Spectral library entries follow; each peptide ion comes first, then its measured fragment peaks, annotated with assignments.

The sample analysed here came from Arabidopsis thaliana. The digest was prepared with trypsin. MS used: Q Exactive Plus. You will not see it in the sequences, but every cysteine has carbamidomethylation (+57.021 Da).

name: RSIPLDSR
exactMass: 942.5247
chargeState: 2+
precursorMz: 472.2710
m_z: [102.055,110.071,112.088,115.087,120.080,129.103,130.086,136.076,138.054,147.112,158.092,173.127,175.119,185.165,201.122,227.115,245.122,290.147,304.159,309.668,357.223,361.221,403.233,440.731,463.265,463.758,502.297,573.338,583.322,587.312,682.386,709.368,715.266,716.349,726.388,769.420,787.422,813.431,814.419,815.416]
I: [11,10,22,15,14,47,19,19,19,17,21,16,87,14,16,9,18,10,9,11,35,23,14,15,58,34,10,12,27,100,19,24,11,10,29,19,13,28,12,18]
annotation: [null,null,"imm(R-NH3)",null,null,null,null,null,null,null,"y1-NH3+","internal SI-CO","y1+",null,"internal SI","b2-NH3+","y2-NH3+",null,null,null,"b3+",null,null,null,"precursor-H2O++","precursor-NH3++",null,null,null,"y5+","b6+",null,null,null,null,"b7+","y7+",null,null,null]
Assignment confidence: high

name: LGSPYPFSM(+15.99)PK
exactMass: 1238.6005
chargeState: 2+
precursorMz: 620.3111
m_z: [102.055,110.071,115.087,120.080,129.103,130.086,136.076,143.118,147.112,157.133,171.112,171.148,175.120,185.093,185.129,185.165,199.143,200.138,201.123,204.135,230.112,233.128,243.132,244.164,249.157,258.146,261.122,263.139,293.114,294.116,322.188,330.146,361.677,393.179,407.203,658.355,722.359,723.353,767.334,1043.481]
I: [17,23,15,59,85,20,100,14,40,30,28,35,35,14,16,13,19,25,19,15,13,56,18,25,18,13,20,13,15,15,13,23,13,18,19,32,76,25,17,19]
annotation: [null,null,null,"imm(F)","y1-H2O+","y1-NH3+","imm(Y)","a2+","y1+",null,"b2+",null,null,null,null,null,null,null,null,null,null,null,null,"y2+",null,"b3+",null,null,null,null,null,null,"y6++",null,null,"y6-CH4SO+","y6+",null,null,null]
Assignment confidence: very high

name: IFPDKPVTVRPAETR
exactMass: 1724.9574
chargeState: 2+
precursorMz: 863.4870
m_z: [120.081,129.102,136.074,147.112,157.106,175.118,213.087,233.163,261.160,276.165,315.167,323.172,341.180,488.246,563.328,563.820,573.298,618.850,627.364,721.464,724.885,729.389,733.403,774.013,798.454,798.925,806.935,820.587,841.470,854.474,854.966,855.989,978.578,979.565,1108.608,1125.638,1153.665,1448.780,1450.817,1465.824]
I: [3,10,2,2,2,13,3,6,4,54,2,2,17,2,4,3,7,3,100,2,7,2,25,4,3,2,4,2,5,5,11,4,5,2,8,7,3,2,14,2]
annotation: ["imm(F)",null,null,null,"y1-H2O+","y1+","internal PD","a2+","b2+","y2+",null,null,"internal PDK","internal FPDK","y10++",null,"y5+","y11-NH3++","y11++",null,"y13-NH3++","y6+","y13++",null,null,null,"y14++",null,null,"precursor-H2O++","precursor-NH3++",null,null,"b9-H2O+","y10-NH3+","y10+","b10+","y13-NH3+","b13+","y13+"]
Assignment confidence: very high

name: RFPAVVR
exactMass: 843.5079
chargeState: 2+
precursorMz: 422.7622
m_z: [110.071,120.080,129.101,130.087,136.076,143.118,147.112,158.092,171.148,175.120,185.164,199.143,199.180,201.122,218.150,240.133,251.101,257.137,257.164,259.157,274.186,317.216,353.217,387.271,414.244,428.251,446.259,515.328,541.342,559.341,560.319,571.335,580.285,642.418,644.368,670.403,688.412,730.414,731.392,743.444]
I: [14,12,35,19,34,13,39,9,99,66,14,24,9,10,24,12,9,10,9,11,10,17,10,11,15,13,42,25,22,32,15,21,9,10,100,10,13,11,9,21]
annotation: [null,"imm(F)",null,null,null,null,null,"y1-NH3+",null,"y1+",null,null,null,null,null,null,null,null,"y2-NH3+",null,"y2+",null,null,null,"precursor-NH3++",null,null,null,"y5+",null,null,"b5+",null,null,null,"b6+","y6+",null,null,null]
Assignment confidence: very high

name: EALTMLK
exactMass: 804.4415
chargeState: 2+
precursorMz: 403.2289
m_z: [102.055,110.071,120.080,129.103,130.086,136.076,143.118,145.097,147.112,155.081,173.093,175.119,183.077,187.106,187.145,199.180,201.087,201.122,215.140,217.135,227.174,229.118,232.128,233.094,242.186,260.196,296.160,328.163,342.204,346.176,361.222,379.195,391.234,397.210,432.255,492.283,579.323,593.339,605.365,694.356]
I: [15,10,75,68,39,27,20,14,82,52,25,31,25,9,19,64,11,17,15,12,21,15,33,29,13,71,10,14,9,11,9,22,53,26,15,100,27,12,31,17]
annotation: ["a1+",null,null,"y1-H2O+","y1-NH3+",null,null,null,"y1+",null,"a2+",null,"b2-H2O+",null,"internal LT-CO",null,"b2+",null,"internal LT",null,null,null,null,"internal TM","y2-H2O+","y2+","b3-H2O+",null,null,"internal LTM",null,null,"y3+","b4-H2O+",null,"y4+",null,null,"y5+",null]
Assignment confidence: very high